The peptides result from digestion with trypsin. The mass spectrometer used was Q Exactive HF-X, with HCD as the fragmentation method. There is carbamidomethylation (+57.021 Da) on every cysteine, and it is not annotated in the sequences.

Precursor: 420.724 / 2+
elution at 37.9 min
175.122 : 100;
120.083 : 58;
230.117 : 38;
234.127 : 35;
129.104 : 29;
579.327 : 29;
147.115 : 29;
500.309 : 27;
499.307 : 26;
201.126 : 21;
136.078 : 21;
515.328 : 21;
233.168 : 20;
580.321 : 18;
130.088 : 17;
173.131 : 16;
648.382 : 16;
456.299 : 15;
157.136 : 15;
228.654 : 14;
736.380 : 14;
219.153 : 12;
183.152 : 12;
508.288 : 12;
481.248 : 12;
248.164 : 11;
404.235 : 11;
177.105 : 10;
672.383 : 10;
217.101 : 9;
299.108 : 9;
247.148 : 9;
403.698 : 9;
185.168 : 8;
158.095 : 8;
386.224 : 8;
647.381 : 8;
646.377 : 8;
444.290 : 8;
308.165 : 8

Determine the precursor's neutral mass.
839.433 Da [(m/z − 1.00728) × 2].

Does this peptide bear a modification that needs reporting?
Modified: yes (oxidation on M4).

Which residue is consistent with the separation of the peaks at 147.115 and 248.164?
Measured gap 101.049 versus residue mass 101.048: a match to threonine (T).

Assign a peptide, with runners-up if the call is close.
NFAM(ox)LTK, probability 98%

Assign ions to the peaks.
* 120.08 = immonium F
* 130.09 = y1-NH3
* 147.12 = y1
* 234.13 = a2
* 248.16 = y2
* 508.29 = y4
* 579.33 = y5

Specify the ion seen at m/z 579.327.
mz=579.327; ion=y5; description=the last 5 residues (AMLTK), charge 1+